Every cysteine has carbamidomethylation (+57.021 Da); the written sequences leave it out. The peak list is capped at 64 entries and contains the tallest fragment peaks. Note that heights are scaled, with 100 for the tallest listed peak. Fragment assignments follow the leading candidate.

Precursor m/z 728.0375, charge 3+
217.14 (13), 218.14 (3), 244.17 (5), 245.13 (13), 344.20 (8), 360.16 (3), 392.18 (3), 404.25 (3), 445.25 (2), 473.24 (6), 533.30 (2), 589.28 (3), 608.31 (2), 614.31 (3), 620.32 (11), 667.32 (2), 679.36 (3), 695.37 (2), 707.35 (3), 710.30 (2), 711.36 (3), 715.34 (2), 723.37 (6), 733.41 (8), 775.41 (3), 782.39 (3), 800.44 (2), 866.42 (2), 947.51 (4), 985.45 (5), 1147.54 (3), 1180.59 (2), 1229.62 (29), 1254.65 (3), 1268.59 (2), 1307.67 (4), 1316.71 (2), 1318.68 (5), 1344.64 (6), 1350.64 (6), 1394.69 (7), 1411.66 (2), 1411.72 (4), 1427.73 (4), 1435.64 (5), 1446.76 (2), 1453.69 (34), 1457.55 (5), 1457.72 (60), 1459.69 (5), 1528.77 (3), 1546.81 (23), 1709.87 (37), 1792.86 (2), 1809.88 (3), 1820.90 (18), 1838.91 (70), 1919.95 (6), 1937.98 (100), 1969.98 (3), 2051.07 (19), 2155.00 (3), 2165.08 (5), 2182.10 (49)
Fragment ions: 217.14 (a2); 245.13 (b2); 344.20 (b3); 392.18 (VEY internal); 404.25 (y3); 445.25 (a4); 473.24 (b4); 533.30 (y4); 620.32 (y5); 733.41 (y6); 947.51 (y8); 1350.64 (b11); 1546.81 (y13); 1709.87 (y14); 1820.90 (y15-H2O); 1838.91 (y15); 1937.98 (y16); 2051.07 (y17); 2182.10 (precursor)
Top candidate: MLVEYTQNQKDVLSEKEK
Match probability: 99%
Elemental formula: C94H156N24O33S
Monoisotopic mass: 2181.0987 Da
Bond coverage: 11 of 17
Protein: Regulation of nuclear pre-mRNA domain-containing protein 1B (RPRD1B, Q9NQG5)
Residues: 257-274
Observed mass: 2181.091 Da

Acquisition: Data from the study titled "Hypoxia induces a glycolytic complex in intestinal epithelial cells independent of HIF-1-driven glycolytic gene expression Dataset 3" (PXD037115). Organism(s): Homo sapiens. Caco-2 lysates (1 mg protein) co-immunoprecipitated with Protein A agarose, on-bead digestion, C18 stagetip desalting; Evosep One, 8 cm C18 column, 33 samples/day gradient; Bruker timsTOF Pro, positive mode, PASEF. Conditions of this sample: strain: Caco-2; material: cells. The digestion used trypsin. The software merged each recognised isotope cluster into one peak at charge 1.